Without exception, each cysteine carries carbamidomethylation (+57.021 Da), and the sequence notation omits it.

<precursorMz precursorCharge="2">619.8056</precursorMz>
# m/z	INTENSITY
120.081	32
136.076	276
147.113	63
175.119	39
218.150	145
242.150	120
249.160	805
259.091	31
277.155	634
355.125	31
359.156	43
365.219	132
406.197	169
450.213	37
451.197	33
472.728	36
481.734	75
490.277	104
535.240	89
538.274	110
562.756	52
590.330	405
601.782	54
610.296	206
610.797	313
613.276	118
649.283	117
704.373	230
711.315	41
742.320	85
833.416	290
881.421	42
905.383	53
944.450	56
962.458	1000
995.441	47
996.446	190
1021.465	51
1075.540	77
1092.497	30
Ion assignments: 962.458 (y8), 249.160 (a2), 277.155 (b2), 590.330 (y5), 610.797 (prec-H2O²⁺), 833.416 (y7), 136.076 (Y immonium), 704.373 (y6), 406.197 (b3), 218.150 (y2), 365.219 (y3), 649.283 (b5), 538.274 (y9²⁺), 535.240 (b4), 1075.540 (y9), 481.734 (y8²⁺), 147.113 (y1), 944.450 (y8-H2O), 1021.465 (b8), 472.728 (y8-H2O²⁺), 120.081 (F immonium), 259.091 (internal EE), 1092.497 (b9)
Proposed peptide: YLEENPQFAK (0.99)
Chemical formula: C57H83N13O18 | Calculated monoisotopic mass: 1237.5979 Da | Intensity explained: 80% | Precursor neutral mass: 1237.597 Da

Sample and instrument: The sample: run type: standard. Acquired with HCD fragmentation. No biological sample was used; the peptides were synthesised.